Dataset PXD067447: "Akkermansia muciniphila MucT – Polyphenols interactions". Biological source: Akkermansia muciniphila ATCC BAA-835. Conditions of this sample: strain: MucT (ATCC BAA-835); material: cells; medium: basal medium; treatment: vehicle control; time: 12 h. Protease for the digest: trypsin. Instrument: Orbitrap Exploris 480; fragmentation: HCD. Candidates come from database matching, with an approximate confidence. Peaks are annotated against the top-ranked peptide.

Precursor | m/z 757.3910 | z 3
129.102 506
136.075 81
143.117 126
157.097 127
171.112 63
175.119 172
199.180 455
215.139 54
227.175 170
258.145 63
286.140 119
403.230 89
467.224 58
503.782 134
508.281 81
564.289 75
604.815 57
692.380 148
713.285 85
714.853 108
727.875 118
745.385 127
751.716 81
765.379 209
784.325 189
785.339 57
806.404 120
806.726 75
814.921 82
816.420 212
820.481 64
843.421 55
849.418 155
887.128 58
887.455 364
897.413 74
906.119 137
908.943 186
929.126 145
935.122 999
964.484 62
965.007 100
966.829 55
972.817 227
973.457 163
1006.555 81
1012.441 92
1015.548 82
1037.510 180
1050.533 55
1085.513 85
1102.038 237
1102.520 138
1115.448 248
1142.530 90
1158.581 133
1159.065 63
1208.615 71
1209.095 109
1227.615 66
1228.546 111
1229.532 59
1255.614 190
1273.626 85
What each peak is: 175.119 -> y1 +R | 403.230 -> y3 +LD | 745.385 -> y6 +NID | 816.420 -> y7 +A | 887.455 -> y8 +A | 1015.548 -> y9 +K | 508.281 -> y9^2+ | 1050.533 -> y18^2+ | 171.112 -> b2 +GL | 1085.513 -> b9 | 1142.530 -> b10 +G | 1255.614 -> b11 +L | 727.875 -> b13^2+ +KA | 143.117 -> a2 | 1227.615 -> a11 | 751.716 -> p-NH3^3+ | 136.075 -> Imm-Y
Possible sequences:
  GLTYSRFMEGLKAANIDLDR (90%)
Molecular formula: C99H160N28O31S
Calculated mass: 2269.1525 Da
Mass error: -0.6 ppm
Intensity explained: 23%
Protein: Large ribosomal subunit protein bL20 (rplT, B2ULJ1)
Residues: 73-92
Neutral mass: 2269.151 Da
Order not shown by the fragments: G1-L2, T3-E9, N15-D17, L18-D19
Likely co-fragmented peptide: ILSGLETLEKEGMVTGYSDWKKQNFR, charge 4, m/z 758.14; its peaks: 227.175 -> b2 | 564.289 -> y4 | 692.380 -> y5 | 820.481 -> y6 | 1006.555 -> y7 | 1208.615 -> y9